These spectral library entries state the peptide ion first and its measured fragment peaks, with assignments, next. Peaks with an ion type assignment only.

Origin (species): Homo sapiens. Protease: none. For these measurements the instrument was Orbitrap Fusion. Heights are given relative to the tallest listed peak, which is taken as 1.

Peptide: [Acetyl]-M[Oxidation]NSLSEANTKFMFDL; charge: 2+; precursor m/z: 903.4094
120.080 [0.11] = Imm-F
190.053 [0.34] = b1
201.123 [0.04] = int SL
202.081 [0.06] = int NS
247.128 [0.06] = y2
263.103 [0.08] = int FD
304.094 [0.05] = b2
373.117 [0.14] = b3-H2O
391.128 [0.16] = b3
394.144 [0.04] = int MFD
394.198 [0.14] = y3
486.201 [0.11] = b4-H2O
504.213 [0.08] = b4
591.243 [0.05] = b5
641.293 [0.06] = b11++
672.306 [0.11] = y5
800.399 [0.07] = y6
1006.417 [0.08] = b9
1134.501 [0.06] = b10
1217.583 [0.06] = b11-CH4SO
1281.578 [0.28] = b11
1302.604 [0.27] = y11
1412.617 [1.00] = b12
1559.672 [0.57] = b13
1674.715 [0.28] = b14
Confidence: 99%

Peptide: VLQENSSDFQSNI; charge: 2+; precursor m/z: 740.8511
101.070 [0.07] = Imm-Q
120.080 [0.16] = Imm-F
185.165 [0.07] = a2
202.082 [0.08] = int NS
213.160 [0.04] = b2
229.118 [0.05] = y2-NH3
242.150 [0.03] = int LQ
246.145 [0.09] = y2
258.108 [0.03] = int QE
276.134 [0.04] = int FQ
316.151 [0.02] = y3-NH3
333.177 [0.13] = y3
341.219 [0.08] = b3
461.236 [0.06] = y4
470.261 [0.06] = b4
478.193 [0.02] = int SDFQ
584.306 [0.08] = b5
608.305 [0.04] = y5
671.337 [0.10] = b6
732.340 [0.21] = prec-NH3++
758.370 [0.05] = b7
810.364 [0.06] = y7
855.387 [0.03] = b8-H2O
856.369 [0.05] = b8-NH3
873.396 [0.23] = b8
897.397 [0.06] = y8
1003.442 [0.03] = b9-NH3
1011.438 [0.04] = y9
1020.464 [0.18] = b9
1130.508 [0.02] = b10-H2O
1131.497 [0.06] = b10-NH3
1140.487 [0.05] = y10
1148.522 [0.42] = b10
1217.544 [0.02] = b11-H2O
1218.537 [0.03] = b11-NH3
1235.556 [0.20] = b11
1331.588 [0.22] = b12-H2O
1332.566 [0.08] = b12-NH3
1349.602 [0.17] = b12
1480.693 [1.00] = prec
Confidence: 99%

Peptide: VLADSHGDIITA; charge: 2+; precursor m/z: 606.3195
86.096 [0.13] = Imm-L/I
110.071 [0.04] = Imm-H
173.092 [0.03] = y2-H2O
185.165 [0.10] = a2
187.144 [0.03] = int IT-CO
191.103 [0.31] = y2
195.088 [0.01] = int HG
213.160 [0.06] = b2
215.139 [0.03] = int IT
225.098 [0.02] = int SH
304.187 [0.02] = y3
310.115 [0.04] = int HGD
397.147 [0.06] = int DSHG
411.162 [0.01] = int ADSH
423.201 [0.01] = int HGDI
595.321 [0.03] = a6
623.316 [0.04] = b6
680.336 [0.01] = b7
777.352 [0.02] = b8-H2O
795.363 [0.29] = b8
880.452 [0.08] = a9
890.436 [0.01] = b9-H2O
908.447 [0.47] = b9
910.429 [0.02] = y9-H2O
928.435 [0.01] = y9
999.473 [0.14] = y10
1021.530 [0.86] = b10
1104.570 [0.11] = b11-H2O
1112.557 [0.01] = y11
1122.580 [0.38] = b11
1211.627 [1.00] = prec
Confidence: 99%

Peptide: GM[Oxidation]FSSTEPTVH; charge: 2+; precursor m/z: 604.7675
110.071 [0.05] = Imm-H
120.081 [0.03] = Imm-F
141.066 [0.02] = b2-CH4SO
156.077 [0.09] = y1
205.064 [0.13] = b2
255.145 [0.03] = y2
288.134 [0.02] = b3-CH4SO
352.132 [0.06] = b3
439.165 [0.03] = b4
453.246 [0.13] = y4
564.278 [0.02] = y5-H2O
582.290 [0.02] = y5
683.334 [0.04] = y6
756.287 [0.03] = b7
770.369 [0.10] = y7
857.399 [0.17] = y8
986.457 [0.02] = y9-H2O
1004.470 [0.25] = y9
1208.526 [1.00] = prec
Confidence: 99%